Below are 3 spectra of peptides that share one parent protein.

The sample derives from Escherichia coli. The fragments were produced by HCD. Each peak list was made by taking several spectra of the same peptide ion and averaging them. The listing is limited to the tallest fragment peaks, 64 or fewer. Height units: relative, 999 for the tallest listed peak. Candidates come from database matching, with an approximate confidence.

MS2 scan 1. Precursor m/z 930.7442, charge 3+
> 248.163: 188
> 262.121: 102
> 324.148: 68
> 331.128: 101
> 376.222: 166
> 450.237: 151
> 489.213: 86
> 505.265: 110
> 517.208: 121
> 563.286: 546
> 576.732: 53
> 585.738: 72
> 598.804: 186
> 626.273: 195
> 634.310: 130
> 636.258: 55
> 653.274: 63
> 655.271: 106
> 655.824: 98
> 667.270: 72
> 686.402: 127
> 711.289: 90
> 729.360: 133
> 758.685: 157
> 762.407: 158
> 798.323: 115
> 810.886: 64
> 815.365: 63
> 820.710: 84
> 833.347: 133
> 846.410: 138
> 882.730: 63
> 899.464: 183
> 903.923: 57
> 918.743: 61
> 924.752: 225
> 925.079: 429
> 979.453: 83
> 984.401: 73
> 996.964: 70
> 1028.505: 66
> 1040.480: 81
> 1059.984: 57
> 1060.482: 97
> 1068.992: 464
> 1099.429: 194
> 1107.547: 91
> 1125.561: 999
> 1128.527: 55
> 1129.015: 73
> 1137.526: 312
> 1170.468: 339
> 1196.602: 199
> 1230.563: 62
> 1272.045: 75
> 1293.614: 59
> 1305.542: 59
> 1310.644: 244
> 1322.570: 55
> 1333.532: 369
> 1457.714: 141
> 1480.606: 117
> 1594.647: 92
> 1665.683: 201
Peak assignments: 248.163 y2 +TK; 376.222 y4 +GA; 505.265 y5 +E; 634.310 y6 +E; 762.407 y7 +K; 899.464 y8 +H; 450.237 y8²⁺; 1028.505 y9 +E; 1125.561 y10 +P; 563.286 y10²⁺; 1196.602 y11 +A; 598.804 y11²⁺; 1310.644 y12 +N; 655.824 y12²⁺; 1457.714 y13 +F; 729.360 y13²⁺; 810.886 y14²⁺ +Y; 846.410 y15²⁺ +A; 903.923 y16²⁺ +D; 996.964 y17²⁺ +W; 1040.480 y18²⁺ +S; 1068.992 y19²⁺ +G; 1137.526 y20²⁺ +H; 1230.563 y21²⁺ +W; 882.730 y23³⁺ +GE; 331.128 b4; 517.208 b5 +W; 711.289 b7 +HG; 798.323 b8 +S; 984.401 b9 +W; 1099.429 b10 +D; 1170.468 b11 +A; 585.738 b11²⁺; 1333.532 b12 +Y; 667.270 b12²⁺; 1480.606 b13 +F; 1594.647 b14 +N; 1665.683 b15 +A; 833.347 b15²⁺; 1272.045 b23²⁺; 1322.570 b24²⁺ +T; 1107.547 y10-H2O; 1293.614 y12-NH3; 1059.984 y19-H2O²⁺; 1060.482 y19-NH3²⁺; 1128.527 y20-H2O²⁺; 1129.015 y20-NH3²⁺; 636.258 b6-H2O; 576.732 b11-H2O²⁺; 489.213 a5; 1305.542 a12; 924.752 prec-H2O³⁺; 925.079 prec-NH3³⁺; 262.121 internal FN; 324.148 internal WH
ID: GSGEWHGSWDAYFNAPEHKEEGATK
ID confidence: confident
Other candidates: none close

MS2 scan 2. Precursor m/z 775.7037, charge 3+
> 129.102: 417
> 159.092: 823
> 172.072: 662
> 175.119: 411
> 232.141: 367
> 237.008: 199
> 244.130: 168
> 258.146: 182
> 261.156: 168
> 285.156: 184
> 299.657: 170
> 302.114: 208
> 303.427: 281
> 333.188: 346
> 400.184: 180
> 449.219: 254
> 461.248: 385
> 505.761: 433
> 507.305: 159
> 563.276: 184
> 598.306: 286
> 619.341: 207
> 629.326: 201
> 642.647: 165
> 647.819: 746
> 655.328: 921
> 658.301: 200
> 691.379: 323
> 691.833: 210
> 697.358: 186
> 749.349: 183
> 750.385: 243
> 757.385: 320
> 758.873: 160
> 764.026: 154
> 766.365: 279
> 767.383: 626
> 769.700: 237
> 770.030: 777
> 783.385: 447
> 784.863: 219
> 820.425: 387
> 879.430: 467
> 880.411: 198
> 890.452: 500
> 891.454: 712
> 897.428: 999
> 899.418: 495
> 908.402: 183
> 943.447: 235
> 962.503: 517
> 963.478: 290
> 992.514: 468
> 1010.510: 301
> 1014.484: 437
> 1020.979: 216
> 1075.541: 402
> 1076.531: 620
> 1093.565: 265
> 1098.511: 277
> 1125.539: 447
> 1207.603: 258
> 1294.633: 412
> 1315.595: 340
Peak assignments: 175.119 y1 +R; 333.188 y3 +SA; 461.248 y4 +Q; 598.306 y5 +H; 299.657 y5²⁺; 655.328 y6 +G; 783.385 y7 +Q; 897.428 y8 +N; 449.219 y8²⁺; 1010.510 y9 +I; 505.761 y9²⁺; 1125.539 y10 +D; 563.276 y10²⁺; 691.833 y12²⁺ +AW; 749.349 y13²⁺ +D; 784.863 y14²⁺ +A; 899.418 y16²⁺ +TQ; 1020.979 y18²⁺ +DK; 172.072 b2 +GN; 285.156 b3 +L; 400.184 b4 +D; 629.326 b6 +KT; 757.385 b7 +Q; 943.447 b9 +AD; 1014.484 b10 +A; 1315.595 b12 +WD; 658.301 b12²⁺; 766.365 y7-NH3; 880.411 y8-NH3; 769.700 prec-H2O³⁺; 770.030 prec-NH3³⁺; 244.130 internal DK; 302.114 internal WD; 159.092 imm. W
ID: GNLDKTQADAWDINQGHQSAR
ID confidence: confident
Other candidates: none close

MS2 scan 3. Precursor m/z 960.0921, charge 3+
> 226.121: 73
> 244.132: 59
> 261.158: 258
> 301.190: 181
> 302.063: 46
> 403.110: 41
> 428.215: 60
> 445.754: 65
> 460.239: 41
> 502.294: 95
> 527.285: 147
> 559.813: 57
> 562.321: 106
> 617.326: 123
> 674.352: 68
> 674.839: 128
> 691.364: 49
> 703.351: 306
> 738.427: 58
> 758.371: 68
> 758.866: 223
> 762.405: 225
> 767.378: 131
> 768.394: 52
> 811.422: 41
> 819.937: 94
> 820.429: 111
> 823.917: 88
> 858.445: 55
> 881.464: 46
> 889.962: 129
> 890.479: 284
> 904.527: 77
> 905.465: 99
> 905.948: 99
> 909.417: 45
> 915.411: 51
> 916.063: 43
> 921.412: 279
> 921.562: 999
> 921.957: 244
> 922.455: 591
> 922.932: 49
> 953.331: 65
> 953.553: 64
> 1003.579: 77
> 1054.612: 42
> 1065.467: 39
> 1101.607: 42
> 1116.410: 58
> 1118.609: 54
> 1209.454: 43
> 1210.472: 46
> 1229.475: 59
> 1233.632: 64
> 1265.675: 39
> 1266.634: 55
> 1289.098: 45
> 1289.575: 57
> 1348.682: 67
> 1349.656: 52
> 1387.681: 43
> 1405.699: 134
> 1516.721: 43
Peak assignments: 261.158 y2 +NK; 562.321 y5 +TSI; 691.364 y6 +E; 762.405 y7 +A; 445.754 y8²⁺ +K; 1003.579 y9 +L; 502.294 y9²⁺; 1118.609 y10 +D; 559.813 y10²⁺; 1233.632 y11 +D; 617.326 y11²⁺; 1348.682 y12 +N(deam); 674.839 y12²⁺; 1405.699 y13 +G; 703.351 y13²⁺; 767.378 y14²⁺ +Q; 823.917 y15²⁺ +L; 905.465 y16²⁺ +Y; 244.132 y2-NH3; 674.352 y6-NH3; 1101.607 y10-NH3; 1387.681 y13-H2O; 1516.721 y14-NH3; 758.371 y14-H2O²⁺; 758.866 y14-NH3²⁺; 403.110 internal GN(deam)DD
ID: GQGC(cam)YASAGGC(cam)YLQGN(deam)DDLKAETSINK
ID confidence: confident
Other candidates: none close

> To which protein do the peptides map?
Ferrienterobactin receptor (fepA, P05825).

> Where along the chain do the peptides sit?
GSGEWHGSWDAYFNAPEHKEEGATK (171-195), GNLDKTQADAWDINQGHQSAR (215-235), GQGCYASAGGCYLQGNDDLKAETSINK (506-532).

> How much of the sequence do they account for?
Out of 746 residues, 73; that is 10%.